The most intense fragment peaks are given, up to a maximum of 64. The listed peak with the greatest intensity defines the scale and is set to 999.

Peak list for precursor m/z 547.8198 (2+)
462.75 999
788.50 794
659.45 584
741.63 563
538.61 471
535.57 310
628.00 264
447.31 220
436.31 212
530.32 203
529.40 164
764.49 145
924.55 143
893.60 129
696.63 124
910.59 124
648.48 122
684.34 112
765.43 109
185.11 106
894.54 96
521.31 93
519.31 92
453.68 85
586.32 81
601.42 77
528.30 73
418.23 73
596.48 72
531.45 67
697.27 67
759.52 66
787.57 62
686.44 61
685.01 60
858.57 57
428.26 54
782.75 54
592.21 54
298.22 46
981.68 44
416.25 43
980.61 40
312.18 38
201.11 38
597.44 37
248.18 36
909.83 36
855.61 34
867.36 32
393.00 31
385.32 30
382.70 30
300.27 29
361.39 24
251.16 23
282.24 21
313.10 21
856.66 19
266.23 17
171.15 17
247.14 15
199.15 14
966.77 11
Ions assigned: 185.11 = y1; 300.27 = y2; 447.31 = y3; 659.45 = y5; 788.50 = y6; 924.55 = y7; 462.75 = y7 2+; 519.31 = y8 2+; 171.15 = b2; 436.31 = b4; 648.48 = b6; 910.59 = b8; 282.24 = y2-H2O; 528.30 = y4-H2O; 529.40 = y4-NH3; 418.23 = b4-H2O; 893.60 = b8-NH3; 538.61 = p-H2O 2+
Rank 1: GIK(+8)EIVFDR(+10), probability 0.99
Chemical formula: C37[13C]12H81N7[15N]6O14 | Calculated monoisotopic mass: 1093.6251 Da | Precursor error: -0.0 ppm | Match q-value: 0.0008 | Protein's organism: Staphylococcus aureus

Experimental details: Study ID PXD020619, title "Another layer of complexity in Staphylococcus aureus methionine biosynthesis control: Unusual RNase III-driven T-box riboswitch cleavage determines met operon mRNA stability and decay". The sample comes from Staphylococcus aureus subsp. aureus str. Newman. Recorded for this sample: strain: Newman; material: cells; medium: chemically defined medium without methionine; treatment: methionine addition after methionine deprivation; dose: 10 mM methionine. Enzyme used for proteolysis: trypsin. MS2 resolution: low (0.5 m/z tolerance).